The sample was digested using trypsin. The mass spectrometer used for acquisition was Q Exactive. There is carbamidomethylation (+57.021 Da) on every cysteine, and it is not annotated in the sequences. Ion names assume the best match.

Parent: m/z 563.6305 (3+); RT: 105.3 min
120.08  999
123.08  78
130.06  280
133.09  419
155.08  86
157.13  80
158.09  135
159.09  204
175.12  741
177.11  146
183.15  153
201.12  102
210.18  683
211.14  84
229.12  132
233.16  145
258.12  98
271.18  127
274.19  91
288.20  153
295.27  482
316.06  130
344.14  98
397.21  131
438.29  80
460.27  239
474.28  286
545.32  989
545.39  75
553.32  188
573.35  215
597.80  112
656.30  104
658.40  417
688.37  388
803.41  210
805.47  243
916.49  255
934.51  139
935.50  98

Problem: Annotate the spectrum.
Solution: 120.08 is imm. F, 545.32 is y4, 175.12 is y1, 658.40 is y5, 474.28 is y3, 805.47 is y6, 159.09 is imm. W, 288.20 is y2, 183.15 is int(PL-CO), 934.51 is y7, 158.09 is y1-NH3, 229.12 is int(VE), 397.21 is int(GPLE), 271.18 is y2-NH3, 656.30 is b7, 201.12 is int(VE-CO), 258.12 is a3, 155.08 is int(GP), 211.14 is int(PL)

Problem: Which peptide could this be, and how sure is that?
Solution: MGPLEGAVEFIAWLR (confidence 99%)

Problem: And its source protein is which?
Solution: phosphoserine phosphatase (thrH, A0A0K2GIK2), residues 70 to 84.

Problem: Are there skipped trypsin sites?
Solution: Missed cleavages: none.

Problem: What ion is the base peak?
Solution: m/z 120.08: imm. F, the immonium ion of phenylalanine.

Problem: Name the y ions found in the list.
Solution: y1, y2, y3, y4, y5, y6 and y7.